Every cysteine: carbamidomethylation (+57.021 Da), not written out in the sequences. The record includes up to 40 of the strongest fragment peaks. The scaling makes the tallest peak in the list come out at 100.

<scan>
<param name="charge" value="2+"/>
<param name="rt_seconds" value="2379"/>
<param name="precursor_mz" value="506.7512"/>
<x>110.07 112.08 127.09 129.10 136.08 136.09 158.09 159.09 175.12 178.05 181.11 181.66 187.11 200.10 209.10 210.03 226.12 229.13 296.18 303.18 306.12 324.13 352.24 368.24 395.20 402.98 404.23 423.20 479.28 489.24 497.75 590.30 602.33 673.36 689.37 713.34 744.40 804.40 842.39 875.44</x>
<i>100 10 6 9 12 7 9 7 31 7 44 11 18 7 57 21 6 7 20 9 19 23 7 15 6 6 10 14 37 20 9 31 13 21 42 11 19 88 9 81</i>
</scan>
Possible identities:
* HADVWSAAR [near certain, 99%]
Modifications: none
Formula: C44H65N15O13
Share of listed intensity explained: 66%
Bonds covered: 6 of 8
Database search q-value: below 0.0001
Protein match: Cytochrome P450 130 (cyp130, P9WPN5)
Protein positions: 52-60
Neutral mass: 1011.488 Da
Peaks accounted for: 110.07 immonium H | 804.40 y7 | 875.44 y8 | 209.10 b2 | 181.11 a2 | 689.37 y6 | 175.12 y1 | 590.30 y5 | 324.13 b3 | 306.12 b3-18 | 423.20 b4 | 404.23 y4 | 497.75 precursor-18^2 | 158.09 y1-17 | 159.09 immonium W | 229.13 y2-17 | 395.20 a4

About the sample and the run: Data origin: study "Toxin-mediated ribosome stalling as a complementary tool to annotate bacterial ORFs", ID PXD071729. Source organism: Mycobacterium tuberculosis H37Rv. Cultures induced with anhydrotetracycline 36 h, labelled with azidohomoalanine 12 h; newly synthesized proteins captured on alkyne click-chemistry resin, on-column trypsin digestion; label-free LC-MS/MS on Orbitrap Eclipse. Protease: trypsin. The data come from Orbitrap Eclipse.